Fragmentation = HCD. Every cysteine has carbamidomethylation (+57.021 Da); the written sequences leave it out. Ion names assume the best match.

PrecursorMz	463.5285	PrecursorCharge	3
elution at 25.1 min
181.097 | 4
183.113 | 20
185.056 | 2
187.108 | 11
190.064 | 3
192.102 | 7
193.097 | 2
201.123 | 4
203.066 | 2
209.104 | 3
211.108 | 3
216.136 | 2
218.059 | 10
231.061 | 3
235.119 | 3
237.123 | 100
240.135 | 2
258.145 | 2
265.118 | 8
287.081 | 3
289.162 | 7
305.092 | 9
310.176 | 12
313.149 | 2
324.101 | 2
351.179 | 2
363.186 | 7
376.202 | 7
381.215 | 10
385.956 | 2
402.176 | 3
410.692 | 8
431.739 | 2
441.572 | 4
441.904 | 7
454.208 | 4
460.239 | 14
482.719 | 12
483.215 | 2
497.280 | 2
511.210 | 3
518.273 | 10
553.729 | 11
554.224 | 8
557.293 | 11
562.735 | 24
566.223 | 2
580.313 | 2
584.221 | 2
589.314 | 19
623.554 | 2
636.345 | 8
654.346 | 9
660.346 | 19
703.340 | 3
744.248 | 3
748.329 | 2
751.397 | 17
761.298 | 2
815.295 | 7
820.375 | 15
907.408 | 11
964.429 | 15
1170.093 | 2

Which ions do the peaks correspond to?
internal CG-CO at 190.064, internal AH at 209.104, internal CG at 218.059, a2 at 237.123, b2 at 265.118, internal CGS-H2O at 287.081, internal CGS at 305.092, y2 at 310.176, internal YC at 324.101, internal AAHA at 351.179, y3 at 381.215, y7-NH3++ at 402.176, y7++ at 410.692, y8++ at 454.208, y9++ at 482.719, y4 at 518.273, y10-H2O++ at 553.729, y10-NH3++ at 554.224, y10++ at 562.735, y5 at 589.314, y6 at 660.346, y7 at 820.375, y8 at 907.408, y9 at 964.429

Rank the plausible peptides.
TYCGSCAAHAYK
ID confidence: firm

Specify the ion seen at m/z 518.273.
The peak at m/z 518.273 is y4: the last 4 residues (HAYK), charge 1+.